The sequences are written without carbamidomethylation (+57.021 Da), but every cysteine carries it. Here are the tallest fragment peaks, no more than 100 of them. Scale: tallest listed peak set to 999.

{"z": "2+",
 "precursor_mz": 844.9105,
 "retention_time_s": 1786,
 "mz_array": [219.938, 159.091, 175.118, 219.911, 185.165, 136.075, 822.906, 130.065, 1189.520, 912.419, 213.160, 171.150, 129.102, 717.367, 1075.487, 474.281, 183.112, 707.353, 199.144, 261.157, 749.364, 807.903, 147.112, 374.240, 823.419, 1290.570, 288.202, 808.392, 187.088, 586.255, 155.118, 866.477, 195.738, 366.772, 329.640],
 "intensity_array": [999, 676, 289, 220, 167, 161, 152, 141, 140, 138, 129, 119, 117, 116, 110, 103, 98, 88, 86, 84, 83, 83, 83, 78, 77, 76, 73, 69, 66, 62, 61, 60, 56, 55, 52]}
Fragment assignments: y1 +K at 147.112; y2 +N at 261.157; y3 +I at 374.240; y6 +NCT at 749.364; y7 +Y at 912.419; y8 +Y at 1075.487; y9 +N at 1189.520; y10 +T at 1290.570; b2 +IV at 213.160; y1-H2O at 129.102; y9-H2O^2 at 586.255; a2 at 185.165; immonium Y at 136.075; immonium W at 159.091
Peptide call: IVWTNYYNCTINK
Probability: 99%
Modified residues: only the fixed ones | Chemical formula: C77H113N19O22S | Share of listed intensity explained: 41% | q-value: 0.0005 | From protein: Translocon component PTEX88 (PF3D7_1105600, Q8IIU7) | Position in protein: 423-435 | Organism: Plasmodium falciparum

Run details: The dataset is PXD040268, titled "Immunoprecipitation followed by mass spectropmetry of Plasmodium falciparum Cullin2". Source species: Plasmodium falciparum 3D7. Conditions of this sample: material: asexual blood-stage parasites (saponin-isolated); genotype: PfCullin-2-cDDHA knock-in (HA-tagged); treatment: bait PfCullin-2-HA; extract: anti-HA immunoprecipitate. Digest: trypsin. Run on Q Exactive HF, fragmented with HCD.